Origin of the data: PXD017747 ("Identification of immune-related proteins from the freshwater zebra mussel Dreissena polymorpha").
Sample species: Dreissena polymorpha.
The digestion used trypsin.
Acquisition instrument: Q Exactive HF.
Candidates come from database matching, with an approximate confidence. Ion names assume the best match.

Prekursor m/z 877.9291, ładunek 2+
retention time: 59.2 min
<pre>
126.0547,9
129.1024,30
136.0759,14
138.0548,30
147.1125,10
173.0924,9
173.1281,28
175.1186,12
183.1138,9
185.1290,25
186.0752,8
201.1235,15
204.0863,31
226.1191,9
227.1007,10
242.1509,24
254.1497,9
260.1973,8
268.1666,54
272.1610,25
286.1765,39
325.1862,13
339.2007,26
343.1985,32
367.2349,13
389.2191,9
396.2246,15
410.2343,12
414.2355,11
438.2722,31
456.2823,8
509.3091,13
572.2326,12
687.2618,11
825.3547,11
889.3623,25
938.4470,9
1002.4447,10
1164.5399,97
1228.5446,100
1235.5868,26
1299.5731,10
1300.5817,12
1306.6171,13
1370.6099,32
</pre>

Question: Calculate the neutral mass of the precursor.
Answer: Multiplying (m/z − 1.00728) by 2 gives a neutral mass of 1753.844 Da.

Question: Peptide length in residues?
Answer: 16 residues long.

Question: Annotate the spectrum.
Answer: y1 at 147.1125, y4 at 572.2326, y5 at 687.2618, y7 at 889.3623, y8 at 1002.4447, y10 at 1228.5446, y11 at 1299.5731, y12 at 1370.6099, b2 at 185.1290, b3 at 286.1765, b5 at 456.2823, y1-H2O at 129.1024, y8-CH4SO at 938.4470, y10-CH4SO at 1164.5399, y11-CH4SO at 1235.5868, y12-CH4SO at 1306.6171, b3-H2O at 268.1666, b4-H2O at 367.2349, b5-H2O at 438.2722, b6-H2O at 509.3091, internal AT at 173.0924, internal TV-CO at 173.1281, internal TV-H2O at 183.1138, internal TV at 201.1235, internal PE at 227.1007, internal VAA at 242.1509, internal ATV-H2O at 254.1497, internal ATV at 272.1610, internal VAAP at 339.2007, internal ATVA at 343.1985, imm Y at 136.0759, y11 13C at 1300.5817

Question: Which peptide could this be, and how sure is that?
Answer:
1. LATVAAPELTTDDM(+15.99)YK: 0.99

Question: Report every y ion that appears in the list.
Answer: y1, y4, y5, y7, y8, y10, y11 and y12.

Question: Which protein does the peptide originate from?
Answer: Uncharacterized protein (DPMN_026950, A0A9D4RET4), residues 104 to 119.

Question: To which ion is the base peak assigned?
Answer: The ion at m/z 1228.5446 is y10, corresponding to the last 10 residues (PELTTDDMYK), charge 1+.

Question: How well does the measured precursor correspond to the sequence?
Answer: Theoretical m/z = 877.9295, thus error = -0.4 ppm.